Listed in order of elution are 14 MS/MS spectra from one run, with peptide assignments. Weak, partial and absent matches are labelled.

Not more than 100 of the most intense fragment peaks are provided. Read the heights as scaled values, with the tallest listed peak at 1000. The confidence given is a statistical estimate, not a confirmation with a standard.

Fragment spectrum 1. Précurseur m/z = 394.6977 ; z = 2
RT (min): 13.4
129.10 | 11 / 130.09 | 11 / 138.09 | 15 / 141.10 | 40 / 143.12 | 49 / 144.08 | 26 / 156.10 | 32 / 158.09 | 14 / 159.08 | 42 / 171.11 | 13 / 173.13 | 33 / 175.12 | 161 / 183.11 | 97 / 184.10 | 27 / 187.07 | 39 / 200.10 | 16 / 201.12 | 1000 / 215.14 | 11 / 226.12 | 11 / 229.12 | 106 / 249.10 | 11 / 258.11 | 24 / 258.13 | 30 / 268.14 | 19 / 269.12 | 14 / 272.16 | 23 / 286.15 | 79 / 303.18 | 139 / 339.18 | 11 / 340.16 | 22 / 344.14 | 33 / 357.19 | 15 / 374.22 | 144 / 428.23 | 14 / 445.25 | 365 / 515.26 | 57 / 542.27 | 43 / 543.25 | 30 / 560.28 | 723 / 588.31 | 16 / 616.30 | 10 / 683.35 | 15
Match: DLDAAQR - confident
PTMs: none; Theoretical neutral mass: 787.3824 Da
Fragment ions:
mz,ion
158.09,y1-17
159.08,DA-28 internal
175.12,y1
187.07,DA internal
200.10,AQ internal
201.12,a2
229.12,b2
258.11,DAA internal
286.15,y2-17
303.18,y2
344.14,b3
357.19,y3-17
374.22,y3
428.23,y4-17
445.25,y4
542.27,y5-18
543.25,y5-17
560.28,y5

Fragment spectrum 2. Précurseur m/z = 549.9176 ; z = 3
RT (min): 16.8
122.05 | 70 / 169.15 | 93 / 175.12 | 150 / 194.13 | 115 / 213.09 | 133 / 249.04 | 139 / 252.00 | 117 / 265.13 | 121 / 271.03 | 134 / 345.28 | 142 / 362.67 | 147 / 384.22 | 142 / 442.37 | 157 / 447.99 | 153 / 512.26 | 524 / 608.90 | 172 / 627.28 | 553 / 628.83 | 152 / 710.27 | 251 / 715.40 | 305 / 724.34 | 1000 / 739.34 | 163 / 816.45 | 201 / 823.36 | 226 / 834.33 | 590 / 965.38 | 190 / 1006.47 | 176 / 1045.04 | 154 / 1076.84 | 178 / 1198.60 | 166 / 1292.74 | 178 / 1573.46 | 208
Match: SDDHPSALTPDEAHR - fairly confident
PTMs: none; Theoretical neutral mass: 1646.7285 Da
Fragment ions:
mz,ion
175.12,y1
362.67,y6^2
512.26,y4
627.28,y5
710.27,b7
724.34,y6
823.36,b8

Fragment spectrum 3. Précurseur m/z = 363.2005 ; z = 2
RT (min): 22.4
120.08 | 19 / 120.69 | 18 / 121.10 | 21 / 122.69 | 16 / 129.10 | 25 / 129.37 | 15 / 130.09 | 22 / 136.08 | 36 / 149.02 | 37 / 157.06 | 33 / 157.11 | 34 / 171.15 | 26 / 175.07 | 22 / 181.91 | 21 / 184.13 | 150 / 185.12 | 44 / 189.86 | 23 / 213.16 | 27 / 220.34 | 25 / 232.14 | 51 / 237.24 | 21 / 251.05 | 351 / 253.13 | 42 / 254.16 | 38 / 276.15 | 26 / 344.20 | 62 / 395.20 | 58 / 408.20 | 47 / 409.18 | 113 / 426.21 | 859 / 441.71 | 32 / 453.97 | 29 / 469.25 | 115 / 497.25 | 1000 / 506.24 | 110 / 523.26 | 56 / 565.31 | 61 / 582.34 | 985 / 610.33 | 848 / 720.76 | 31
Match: RPGDALP - fairly confident
PTMs: none; Theoretical neutral mass: 724.3868 Da
Fragment ions:
mz,ion
254.16,b2
408.20,b4-18
409.18,b4-17
426.21,b4
469.25,a5
497.25,b5
582.34,a6
610.33,b6

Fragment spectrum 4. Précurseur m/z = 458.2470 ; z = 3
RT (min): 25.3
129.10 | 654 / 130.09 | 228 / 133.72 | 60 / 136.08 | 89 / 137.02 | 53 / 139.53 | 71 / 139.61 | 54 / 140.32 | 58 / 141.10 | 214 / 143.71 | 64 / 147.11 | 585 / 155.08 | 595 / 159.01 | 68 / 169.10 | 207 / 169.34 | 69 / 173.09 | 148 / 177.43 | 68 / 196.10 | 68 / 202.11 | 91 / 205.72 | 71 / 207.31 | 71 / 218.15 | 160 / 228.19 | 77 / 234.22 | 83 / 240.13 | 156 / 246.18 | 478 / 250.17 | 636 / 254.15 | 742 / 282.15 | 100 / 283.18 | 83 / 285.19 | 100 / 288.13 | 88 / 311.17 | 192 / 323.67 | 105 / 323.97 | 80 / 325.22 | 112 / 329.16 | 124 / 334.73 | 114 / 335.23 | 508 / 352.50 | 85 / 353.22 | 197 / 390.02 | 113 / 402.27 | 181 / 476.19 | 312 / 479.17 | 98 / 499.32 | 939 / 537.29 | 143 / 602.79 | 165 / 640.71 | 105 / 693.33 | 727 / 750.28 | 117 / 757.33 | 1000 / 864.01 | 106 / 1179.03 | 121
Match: EAVM[Oxidation]RGDVPGVVK - fairly confident
PTMs: oxidation on M4; Theoretical neutral mass: 1371.7180 Da
Fragment ions:
mz,ion
129.10,y1-18
130.09,y1-17
147.11,y1
173.09,a2
246.18,y2
250.17,y5^2
254.15,VPG internal
282.15,b3-18
329.16,RGD internal
353.22,VPGV internal
402.27,y4
476.19,M[Oxidation]RGD internal
499.32,y5
537.29,y10^2
757.33,b7-18

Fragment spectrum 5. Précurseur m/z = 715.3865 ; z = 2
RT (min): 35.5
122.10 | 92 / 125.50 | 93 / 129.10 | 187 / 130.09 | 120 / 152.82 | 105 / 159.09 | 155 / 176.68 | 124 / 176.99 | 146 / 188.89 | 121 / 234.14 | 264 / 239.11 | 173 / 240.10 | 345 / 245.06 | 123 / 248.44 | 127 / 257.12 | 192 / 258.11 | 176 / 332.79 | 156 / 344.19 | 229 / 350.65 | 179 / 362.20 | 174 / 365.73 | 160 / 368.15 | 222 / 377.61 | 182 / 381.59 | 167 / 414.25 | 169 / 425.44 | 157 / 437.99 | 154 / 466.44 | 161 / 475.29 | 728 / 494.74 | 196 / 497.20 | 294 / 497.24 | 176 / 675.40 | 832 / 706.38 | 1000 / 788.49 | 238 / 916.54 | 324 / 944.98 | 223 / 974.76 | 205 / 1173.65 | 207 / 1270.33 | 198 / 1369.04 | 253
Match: QQQEQITVLQSK - confident
PTMs: none; Theoretical neutral mass: 1428.7573 Da
Fragment ions:
mz,ion
129.10,y1-18
130.09,y1-17
234.14,y2
239.11,b2-18
240.10,b2-17
257.12,b2
258.11,QE internal
344.19,y3-18
362.20,y3
368.15,b3-17
475.29,y4
497.20,b4-17
675.40,y6
706.38,parent-18^2
788.49,y7
916.54,y8
1173.65,y10

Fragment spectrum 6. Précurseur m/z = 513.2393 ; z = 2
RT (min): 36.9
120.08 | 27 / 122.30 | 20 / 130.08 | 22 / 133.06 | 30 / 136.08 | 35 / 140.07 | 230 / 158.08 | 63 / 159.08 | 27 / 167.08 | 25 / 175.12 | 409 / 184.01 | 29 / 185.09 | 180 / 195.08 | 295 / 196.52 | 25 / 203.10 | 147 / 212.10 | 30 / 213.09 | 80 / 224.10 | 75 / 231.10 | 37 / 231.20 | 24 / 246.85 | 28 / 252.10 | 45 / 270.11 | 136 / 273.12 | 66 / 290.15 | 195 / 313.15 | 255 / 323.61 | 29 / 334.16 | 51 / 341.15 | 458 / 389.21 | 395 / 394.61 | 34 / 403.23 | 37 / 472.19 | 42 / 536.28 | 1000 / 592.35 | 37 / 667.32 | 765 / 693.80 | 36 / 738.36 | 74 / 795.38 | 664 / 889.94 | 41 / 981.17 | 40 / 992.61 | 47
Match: ETGAMFVDR - confident
PTMs: none; Theoretical neutral mass: 1024.4648 Da
Fragment ions:
mz,ion
120.08,Imm-F
159.08,TG internal
175.12,y1
203.10,a2
213.09,b2-18
231.10,b2
270.11,b3-18
273.12,y2-17
290.15,y2
334.16,y5^2
341.15,b4-18
389.21,y3
472.19,b5-18
536.28,y4
667.32,y5
738.36,y6
795.38,y7

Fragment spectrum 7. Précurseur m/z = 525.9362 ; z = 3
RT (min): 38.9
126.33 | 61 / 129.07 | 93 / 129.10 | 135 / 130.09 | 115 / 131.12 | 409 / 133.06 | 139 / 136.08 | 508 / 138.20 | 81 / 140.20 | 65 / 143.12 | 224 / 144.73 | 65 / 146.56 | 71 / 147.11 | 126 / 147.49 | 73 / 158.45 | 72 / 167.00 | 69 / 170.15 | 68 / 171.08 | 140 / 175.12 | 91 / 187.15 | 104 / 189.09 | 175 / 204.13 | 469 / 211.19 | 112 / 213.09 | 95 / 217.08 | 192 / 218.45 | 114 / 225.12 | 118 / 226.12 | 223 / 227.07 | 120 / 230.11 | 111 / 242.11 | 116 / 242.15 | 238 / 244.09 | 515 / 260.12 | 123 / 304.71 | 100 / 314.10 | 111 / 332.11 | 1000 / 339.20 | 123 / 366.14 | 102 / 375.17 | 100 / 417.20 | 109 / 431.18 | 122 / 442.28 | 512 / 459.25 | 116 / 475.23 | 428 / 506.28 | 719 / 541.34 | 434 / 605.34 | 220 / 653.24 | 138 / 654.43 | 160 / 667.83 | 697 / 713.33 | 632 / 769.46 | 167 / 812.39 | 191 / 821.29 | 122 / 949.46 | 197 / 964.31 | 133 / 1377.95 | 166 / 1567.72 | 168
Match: LQGASGIHVGTMGYGK - fairly confident
PTMs: none; Theoretical neutral mass: 1574.7875 Da
Fragment ions:
mz,ion
129.10,y1-18
130.09,y1-17
136.08,Imm-Y
147.11,y1
204.13,y2
225.12,b2-17
242.15,b2
475.23,y9^2
667.83,y14^2
713.33,y7
812.39,y8
949.46,y9

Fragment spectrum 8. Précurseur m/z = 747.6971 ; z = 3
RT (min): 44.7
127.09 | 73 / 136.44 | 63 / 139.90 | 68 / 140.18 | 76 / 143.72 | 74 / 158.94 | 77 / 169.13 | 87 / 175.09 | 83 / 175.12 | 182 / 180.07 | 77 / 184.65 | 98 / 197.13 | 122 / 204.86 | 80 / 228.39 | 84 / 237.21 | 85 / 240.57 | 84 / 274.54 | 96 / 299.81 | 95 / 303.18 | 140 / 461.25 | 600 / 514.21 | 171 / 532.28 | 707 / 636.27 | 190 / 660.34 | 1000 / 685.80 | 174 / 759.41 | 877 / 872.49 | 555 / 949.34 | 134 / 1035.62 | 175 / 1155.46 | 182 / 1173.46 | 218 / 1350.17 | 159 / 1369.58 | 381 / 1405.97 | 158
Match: AMMQAAHETDSPVIVQASAGAR - fairly confident
PTMs: none; Theoretical neutral mass: 2240.0678 Da
Fragment ions:
mz,ion
169.13,PV-28 internal
175.09,a2
175.12,y1
197.13,PV internal
303.18,y3
461.25,y5
532.28,y6
660.34,y7
759.41,y8
872.49,y9
1155.46,b11-18
1173.46,b11
1369.58,b13

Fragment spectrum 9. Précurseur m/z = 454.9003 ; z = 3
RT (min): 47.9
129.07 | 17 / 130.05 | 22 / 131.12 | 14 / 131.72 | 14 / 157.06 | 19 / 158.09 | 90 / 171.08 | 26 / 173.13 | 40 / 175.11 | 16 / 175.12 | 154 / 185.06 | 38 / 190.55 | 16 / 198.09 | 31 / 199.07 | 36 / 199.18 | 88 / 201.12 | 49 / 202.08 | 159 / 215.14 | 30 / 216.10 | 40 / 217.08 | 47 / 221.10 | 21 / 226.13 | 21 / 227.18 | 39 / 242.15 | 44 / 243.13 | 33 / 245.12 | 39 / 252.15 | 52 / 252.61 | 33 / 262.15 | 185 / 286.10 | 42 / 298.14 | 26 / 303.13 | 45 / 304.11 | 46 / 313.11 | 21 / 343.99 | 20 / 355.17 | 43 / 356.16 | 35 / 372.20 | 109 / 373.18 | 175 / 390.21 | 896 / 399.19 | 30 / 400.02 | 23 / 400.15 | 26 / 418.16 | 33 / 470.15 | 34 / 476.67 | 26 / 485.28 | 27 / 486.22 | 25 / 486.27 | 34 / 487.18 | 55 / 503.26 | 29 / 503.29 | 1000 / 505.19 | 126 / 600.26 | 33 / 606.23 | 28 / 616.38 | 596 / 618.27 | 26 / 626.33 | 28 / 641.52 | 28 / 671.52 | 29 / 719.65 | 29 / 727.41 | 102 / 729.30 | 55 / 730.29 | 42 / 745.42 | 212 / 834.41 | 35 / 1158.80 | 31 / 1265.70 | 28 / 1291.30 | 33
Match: SNTDSLEIIQSR - confident
PTMs: none; Theoretical neutral mass: 1361.6787 Da
Fragment ions:
mz,ion
158.09,y1-17
173.13,SL-28 internal
175.12,y1
185.06,b2-17
198.09,NT-18 internal
199.07,TD-18 internal
199.18,II-28 internal
201.12,SL internal
202.08,b2
215.14,LE-28 internal
216.10,NT internal
217.08,TD internal
227.18,II internal
242.15,IQ internal
243.13,LE internal
245.12,y2-17
252.15,y4^2
262.15,y2
286.10,b3-17
303.13,b3
304.11,TDS internal
372.20,y3-18
373.18,y3-17
390.21,y3
400.15,b4-18
418.16,b4
485.28,y4-18
486.27,y4-17
487.18,b5-18
503.29,y4
505.19,b5
600.26,b6-18
616.38,y5
618.27,b6
727.41,y6-18
729.30,b7-18
730.29,b7-17
745.42,y6

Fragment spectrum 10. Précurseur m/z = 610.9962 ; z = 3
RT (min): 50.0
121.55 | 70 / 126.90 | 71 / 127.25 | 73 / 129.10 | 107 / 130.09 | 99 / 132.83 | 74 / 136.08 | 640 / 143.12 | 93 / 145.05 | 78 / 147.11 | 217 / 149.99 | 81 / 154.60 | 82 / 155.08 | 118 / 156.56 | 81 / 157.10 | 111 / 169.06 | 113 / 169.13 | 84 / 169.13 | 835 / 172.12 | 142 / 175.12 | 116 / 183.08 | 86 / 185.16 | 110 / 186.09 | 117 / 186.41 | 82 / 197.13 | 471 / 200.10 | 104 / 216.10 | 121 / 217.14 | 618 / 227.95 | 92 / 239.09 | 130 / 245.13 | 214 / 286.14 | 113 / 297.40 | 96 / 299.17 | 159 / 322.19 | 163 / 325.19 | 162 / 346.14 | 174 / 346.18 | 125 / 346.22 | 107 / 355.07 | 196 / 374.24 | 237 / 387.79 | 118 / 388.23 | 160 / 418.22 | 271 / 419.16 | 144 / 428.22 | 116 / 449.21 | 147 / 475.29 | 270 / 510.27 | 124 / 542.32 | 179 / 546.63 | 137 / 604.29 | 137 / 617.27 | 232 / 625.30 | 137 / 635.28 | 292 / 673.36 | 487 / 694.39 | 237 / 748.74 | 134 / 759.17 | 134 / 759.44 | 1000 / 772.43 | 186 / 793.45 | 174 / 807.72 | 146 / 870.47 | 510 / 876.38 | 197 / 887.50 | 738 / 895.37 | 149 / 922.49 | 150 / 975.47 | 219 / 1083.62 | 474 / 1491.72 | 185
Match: QAYSQGLPVQGQVTGAVK - fairly confident
PTMs: none; Theoretical neutral mass: 1829.9636 Da
Fragment ions:
mz,ion
129.10,y1-18
130.09,y1-17
136.08,Imm-Y
147.11,y1
183.08,b2-17
200.10,b2
299.17,QGL internal
325.19,PVQ internal
346.14,b3-17
374.24,y4
475.29,y5
510.27,PVQGQ internal
542.32,y11^2
617.27,b6-18
635.28,b6
759.44,y8
870.47,y9-17
887.50,y9
1083.62,y11
Probably mixed in: GVEYVVADVGGR, charge 2, m/z 610.82; its peaks: b2 157.10, y1 175.12, b3 286.14, y4 388.23, y7 673.36, y8 772.43

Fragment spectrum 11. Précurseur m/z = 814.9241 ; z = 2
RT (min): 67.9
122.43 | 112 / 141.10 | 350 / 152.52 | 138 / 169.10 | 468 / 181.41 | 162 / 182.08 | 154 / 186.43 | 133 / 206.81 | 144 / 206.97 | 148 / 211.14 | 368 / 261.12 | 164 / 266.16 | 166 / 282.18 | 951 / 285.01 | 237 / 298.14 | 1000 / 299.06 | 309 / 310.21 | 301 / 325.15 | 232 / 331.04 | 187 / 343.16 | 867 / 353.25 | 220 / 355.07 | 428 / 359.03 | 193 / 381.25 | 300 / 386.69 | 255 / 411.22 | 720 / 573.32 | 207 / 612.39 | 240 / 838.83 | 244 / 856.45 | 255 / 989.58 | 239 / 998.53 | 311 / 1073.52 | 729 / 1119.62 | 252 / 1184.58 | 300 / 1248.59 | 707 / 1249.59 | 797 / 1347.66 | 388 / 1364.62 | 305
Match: APLVADAAAM[Oxidation]GLDIER - tentative
Fragment ions:
mz,ion
141.10,a2
169.10,b2
282.18,b3
310.21,PLV internal
353.25,a4
381.25,b4
856.45,y8-64
998.53,y10-64
1184.58,y12-64
1248.59,y12
1249.59,y12+i
1347.66,y13

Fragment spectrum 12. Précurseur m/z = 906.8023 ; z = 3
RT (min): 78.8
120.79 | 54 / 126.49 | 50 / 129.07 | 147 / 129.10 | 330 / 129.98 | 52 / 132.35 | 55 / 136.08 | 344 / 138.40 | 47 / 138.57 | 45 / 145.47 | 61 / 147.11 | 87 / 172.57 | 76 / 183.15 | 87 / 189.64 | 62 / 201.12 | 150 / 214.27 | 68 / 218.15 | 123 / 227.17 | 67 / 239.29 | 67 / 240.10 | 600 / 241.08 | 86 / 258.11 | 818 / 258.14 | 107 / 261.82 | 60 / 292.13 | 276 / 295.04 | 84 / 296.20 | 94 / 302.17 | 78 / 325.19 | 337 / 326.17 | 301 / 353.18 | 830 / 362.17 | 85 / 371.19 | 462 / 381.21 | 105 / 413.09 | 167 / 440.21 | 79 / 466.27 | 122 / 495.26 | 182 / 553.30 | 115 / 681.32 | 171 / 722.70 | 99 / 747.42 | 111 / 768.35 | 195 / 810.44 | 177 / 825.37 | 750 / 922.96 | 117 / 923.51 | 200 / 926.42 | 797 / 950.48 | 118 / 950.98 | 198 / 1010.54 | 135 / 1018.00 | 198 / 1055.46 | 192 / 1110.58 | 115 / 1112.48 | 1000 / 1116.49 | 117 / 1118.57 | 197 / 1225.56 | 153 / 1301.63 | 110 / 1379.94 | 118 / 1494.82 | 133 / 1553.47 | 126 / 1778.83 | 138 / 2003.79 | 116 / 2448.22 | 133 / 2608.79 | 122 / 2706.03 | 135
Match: EQILSLGAKPIDLDLGETGSGEGGYAK - confident
PTMs: none; Theoretical neutral mass: 2717.3760 Da
Fragment ions:
mz,ion
129.07,GA internal
129.10,y1-18
136.08,Imm-Y
147.11,y1
201.12,y2-17
218.15,y2
227.17,IL internal
240.10,b2-18
241.08,b2-17
258.11,b2
258.14,SLG internal
292.13,GYA internal
326.17,PID internal
353.18,b3-18
371.19,b3
381.21,y3
466.27,b4-18
495.26,y5
553.30,b5-18
681.32,y7
747.42,b14^2
768.35,y8
825.37,y9
923.51,b9-17
926.42,y10
1018.00,y21^2
1055.46,y11
1112.48,y12
1225.56,y13
1778.83,y18

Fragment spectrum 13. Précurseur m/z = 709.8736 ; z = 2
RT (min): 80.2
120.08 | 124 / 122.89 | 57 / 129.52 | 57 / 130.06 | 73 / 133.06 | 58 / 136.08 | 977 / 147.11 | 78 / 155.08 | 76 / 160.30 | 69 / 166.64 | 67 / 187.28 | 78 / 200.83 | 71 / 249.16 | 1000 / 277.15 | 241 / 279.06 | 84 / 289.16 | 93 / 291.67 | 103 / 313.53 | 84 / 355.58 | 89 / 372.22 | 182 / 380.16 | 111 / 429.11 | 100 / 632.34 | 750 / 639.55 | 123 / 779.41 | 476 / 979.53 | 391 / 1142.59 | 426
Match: YLYSLFPYGPAK - confident
PTMs: none; Theoretical neutral mass: 1417.7282 Da
Fragment ions:
mz,ion
120.08,Imm-F
136.08,Imm-Y
147.11,y1
155.08,GP internal
249.16,a2
277.15,b2
372.22,y4
632.34,y6
779.41,y7
979.53,y9
1142.59,y10

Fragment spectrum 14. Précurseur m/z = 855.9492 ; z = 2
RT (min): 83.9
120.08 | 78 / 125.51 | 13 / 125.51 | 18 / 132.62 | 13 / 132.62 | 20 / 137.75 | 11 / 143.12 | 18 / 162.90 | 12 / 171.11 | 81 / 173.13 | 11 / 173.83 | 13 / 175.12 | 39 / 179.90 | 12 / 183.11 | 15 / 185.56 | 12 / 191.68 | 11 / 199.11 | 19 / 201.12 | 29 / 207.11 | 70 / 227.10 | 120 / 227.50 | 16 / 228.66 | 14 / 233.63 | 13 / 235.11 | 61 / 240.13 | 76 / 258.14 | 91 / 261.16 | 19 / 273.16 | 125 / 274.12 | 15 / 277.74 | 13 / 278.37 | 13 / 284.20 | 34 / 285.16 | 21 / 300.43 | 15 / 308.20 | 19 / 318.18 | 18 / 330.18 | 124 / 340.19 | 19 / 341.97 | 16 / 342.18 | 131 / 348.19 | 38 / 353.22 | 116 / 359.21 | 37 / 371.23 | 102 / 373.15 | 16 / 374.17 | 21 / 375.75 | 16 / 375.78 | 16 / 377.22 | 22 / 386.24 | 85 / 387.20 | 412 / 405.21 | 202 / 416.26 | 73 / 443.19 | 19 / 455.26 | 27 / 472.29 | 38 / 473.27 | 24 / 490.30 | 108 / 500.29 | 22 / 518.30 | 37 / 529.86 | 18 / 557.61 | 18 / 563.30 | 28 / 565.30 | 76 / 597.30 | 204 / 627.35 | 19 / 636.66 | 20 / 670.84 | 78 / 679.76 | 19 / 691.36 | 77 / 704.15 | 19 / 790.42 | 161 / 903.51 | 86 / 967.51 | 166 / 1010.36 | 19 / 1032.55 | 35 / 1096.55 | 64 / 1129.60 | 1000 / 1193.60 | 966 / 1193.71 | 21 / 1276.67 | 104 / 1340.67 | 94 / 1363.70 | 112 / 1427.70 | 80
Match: LGISFPEIYQM[Oxidation]QIR - confident
PTMs: oxidation on M11; Theoretical neutral mass: 1709.8811 Da
Fragment ions:
mz,ion
120.08,Imm-F
143.12,a2
171.11,b2
175.12,y1
240.13,GIS-18 internal
258.14,GIS internal
284.20,b3
330.18,ISF-18 internal
340.19,PEI internal
348.19,ISF internal
353.22,b4-18
371.23,b4
374.17,FPE internal
405.21,IYQ internal
416.26,y3
490.30,a5
500.29,b5-18
518.30,b5
563.30,y4
565.30,y9-64^2
597.30,y9^2
627.35,y5-64
670.84,y10^2
691.36,y5
790.42,y6-64
903.51,y7-64
967.51,y7
1032.55,y8-64
1096.55,y8
1129.60,y9-64
1193.60,y9
1276.67,y10-64
1340.67,y10
1363.70,y11-64
1427.70,y11

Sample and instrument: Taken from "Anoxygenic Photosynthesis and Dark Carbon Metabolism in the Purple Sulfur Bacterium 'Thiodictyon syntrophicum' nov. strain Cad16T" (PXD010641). The origin of the sample is Candidatus Thiodictyon syntrophicum str. Cad16. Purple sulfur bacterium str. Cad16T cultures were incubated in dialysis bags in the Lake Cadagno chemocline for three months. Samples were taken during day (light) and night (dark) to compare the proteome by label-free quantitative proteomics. Experimental condition: strain: Cad16T; genome: GCA_002813775.1; material: cells from in situ dialysis bag culture; medium: autotrophic Pfennig's medium II; setting: Lake Cadagno chemocline, in situ. Enzymatic digestion was performed using trypsin. Spectra were acquired by HCD fragmentation; the instrument was Q Exactive.